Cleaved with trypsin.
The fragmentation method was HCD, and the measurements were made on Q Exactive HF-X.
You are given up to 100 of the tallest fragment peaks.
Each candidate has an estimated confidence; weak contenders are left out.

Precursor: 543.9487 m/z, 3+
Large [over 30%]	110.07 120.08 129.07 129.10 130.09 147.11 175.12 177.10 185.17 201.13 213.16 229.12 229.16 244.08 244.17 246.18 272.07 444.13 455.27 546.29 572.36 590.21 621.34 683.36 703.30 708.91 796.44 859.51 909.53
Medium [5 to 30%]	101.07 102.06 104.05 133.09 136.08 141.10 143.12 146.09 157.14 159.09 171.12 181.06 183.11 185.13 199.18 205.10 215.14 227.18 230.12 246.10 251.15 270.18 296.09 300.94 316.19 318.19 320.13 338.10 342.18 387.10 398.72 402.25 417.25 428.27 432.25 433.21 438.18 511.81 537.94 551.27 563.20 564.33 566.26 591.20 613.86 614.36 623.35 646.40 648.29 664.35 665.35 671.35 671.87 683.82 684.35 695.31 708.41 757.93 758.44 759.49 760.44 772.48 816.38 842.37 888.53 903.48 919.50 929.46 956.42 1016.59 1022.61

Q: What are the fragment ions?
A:
147.11,y1 +K
246.18,y2 +V
432.25,y4 +GE
546.29,y5 +N
683.36,y6 +H
342.18,y6 2+
796.44,y7 +L
398.72,y7 2+
909.53,y8 +L
455.27,y8 2+
1022.61,y9 +I
511.81,y9 2+
613.86,y11 2+ +GF
129.10,y1-H2O
130.09,y1-NH3
229.16,y2-NH3
665.35,y6-H2O
272.07,b2-NH3
387.10,b3-NH3
444.13,b4-NH3
590.21,b5-H2O
591.20,b5-NH3
703.30,b6-H2O
816.38,b7-H2O
929.46,b8-H2O
683.82,b12-H2O 2+
101.07,a1
537.94,p-H2O 3+
318.19,GFI internal
320.13,DGF internal
438.18,HNGE internal
102.06,E immonium
110.07,H immonium
120.08,F immonium

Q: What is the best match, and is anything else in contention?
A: QC(cam)DGFILLHNGEVK
Match probability: 0.99
Another precursor seems to contribute: IVGLTQQELTELKR/3 at m/z 543.33, with y1 175.12, b2 213.16, b3 270.18, y5 646.40, y7 888.53, y8 1016.59